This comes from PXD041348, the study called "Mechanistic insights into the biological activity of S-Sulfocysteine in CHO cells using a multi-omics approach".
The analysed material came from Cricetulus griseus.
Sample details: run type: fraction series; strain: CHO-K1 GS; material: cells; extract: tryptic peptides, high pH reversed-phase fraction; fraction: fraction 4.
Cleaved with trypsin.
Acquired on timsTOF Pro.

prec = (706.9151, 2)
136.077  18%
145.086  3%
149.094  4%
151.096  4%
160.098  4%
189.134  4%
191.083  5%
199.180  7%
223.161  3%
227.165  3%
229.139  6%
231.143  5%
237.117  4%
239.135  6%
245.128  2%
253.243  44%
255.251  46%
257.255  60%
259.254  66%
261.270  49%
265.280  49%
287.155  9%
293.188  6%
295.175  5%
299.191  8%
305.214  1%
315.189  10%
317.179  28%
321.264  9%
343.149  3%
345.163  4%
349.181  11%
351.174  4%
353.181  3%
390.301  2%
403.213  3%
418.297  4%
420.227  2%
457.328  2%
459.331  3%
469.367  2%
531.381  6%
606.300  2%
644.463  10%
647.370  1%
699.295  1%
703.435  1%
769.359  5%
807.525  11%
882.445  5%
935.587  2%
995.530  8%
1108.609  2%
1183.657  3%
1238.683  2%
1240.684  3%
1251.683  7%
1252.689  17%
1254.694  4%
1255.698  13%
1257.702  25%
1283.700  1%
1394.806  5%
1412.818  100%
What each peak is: 606.300 = y5, 769.359 = y6 +Y, 882.445 = y7 +I, 995.530 = y8 +L, 418.297 = b1 +[+304.2071]-L, 531.381 = b2 +L, 644.463 = b3 +I, 807.525 = b4 +Y, 390.301 = a1, 1412.818 = precursor, 136.077 = imm(Y), 305.214 = cleaved tag
Assignment: [+304.2071]-LLIYWGSTR
Confidence: probable, 90%
Theoretical neutral mass: 1411.8148 Da; Precursor error: +0.6 ppm; Cleavages seen: 4 of 8; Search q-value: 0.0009; Measured neutral mass: 1411.816 Da; Stretches of unproven order: W5-R9